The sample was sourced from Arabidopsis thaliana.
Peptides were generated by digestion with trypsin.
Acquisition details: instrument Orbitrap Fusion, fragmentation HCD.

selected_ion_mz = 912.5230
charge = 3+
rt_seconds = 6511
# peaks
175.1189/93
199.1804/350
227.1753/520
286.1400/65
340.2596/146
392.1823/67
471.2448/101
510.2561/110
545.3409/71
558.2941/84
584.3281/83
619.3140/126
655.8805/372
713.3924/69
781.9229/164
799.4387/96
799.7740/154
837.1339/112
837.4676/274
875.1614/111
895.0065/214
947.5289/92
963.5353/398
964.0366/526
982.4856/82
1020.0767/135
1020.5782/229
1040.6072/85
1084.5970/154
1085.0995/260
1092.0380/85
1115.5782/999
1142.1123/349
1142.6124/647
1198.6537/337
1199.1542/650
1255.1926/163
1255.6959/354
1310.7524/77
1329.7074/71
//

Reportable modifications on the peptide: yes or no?
No, there is none to report.

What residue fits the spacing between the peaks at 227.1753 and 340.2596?
gap=113.0843; residue=leucine or isoleucine (L/I); residue mass=113.0841

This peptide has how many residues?
Its length is 24 residues.

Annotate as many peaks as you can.
175.12 is y1, 545.34 is y5, 1040.61 is y10, 1310.75 is y12, 655.88 is y12^2+, 713.39 is y13^2+, 781.92 is y14^2+, 895.01 is y16^2+, 963.54 is y17^2+, 1020.08 is y18^2+, 1084.60 is y19^2+, 1142.11 is y20^2+, 1198.65 is y21^2+, 799.44 is y21^3+, 1255.19 is y22^2+, 837.13 is y22^3+, 227.18 is b2, 340.26 is b3, 199.18 is a2, 471.24 is internal IIDE, 799.77 is y21^3+ iso1, 837.47 is y22^3+ iso1, 964.04 is y17^2+ iso1, 1020.58 is y18^2+ iso1, 1085.10 is y19^2+ iso1, 1142.61 is y20^2+ iso1, 1199.15 is y21^2+ iso1, 1255.70 is y22^2+ iso1

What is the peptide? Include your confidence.
LLIIDEIHLLHDNRGPVLESIVAR, probability 99%
Looks chimeric with: AVDYLYSGIPETVTIPATNLSGVGSGR, charge 3, m/z 913.14; its peaks: 286.14 is b3, 619.31 is y7, 982.49 is b9, 1115.58 is y12, 1329.71 is y14